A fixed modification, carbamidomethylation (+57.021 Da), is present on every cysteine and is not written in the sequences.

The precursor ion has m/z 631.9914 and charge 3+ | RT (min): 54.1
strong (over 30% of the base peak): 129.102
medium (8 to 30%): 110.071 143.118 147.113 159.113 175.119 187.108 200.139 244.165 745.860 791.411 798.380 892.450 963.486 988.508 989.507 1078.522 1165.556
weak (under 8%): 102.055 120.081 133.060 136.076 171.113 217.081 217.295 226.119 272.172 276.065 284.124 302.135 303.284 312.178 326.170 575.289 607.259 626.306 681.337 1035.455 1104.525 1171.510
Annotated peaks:
- E immonium, 102.055
- H immonium, 110.071
- a2, 143.118
- b2, 171.113
- y2-H2O, 217.081
- y15+++, 575.289
- y5, 607.259
- precursor-NH3+++, 626.306
- y14++, 798.380
- y10, 1171.510
Ranked matches:
#1 VAKPDLVHQEAVDKEES | 80%

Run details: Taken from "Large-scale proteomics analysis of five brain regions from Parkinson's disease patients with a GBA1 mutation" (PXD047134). The analysed material came from Homo sapiens. Sample details: material: brain tissue; clinical group: idiopathic Parkinson's disease. The proteins had been digested by trypsin. Acquired on Q Exactive HF with HCD.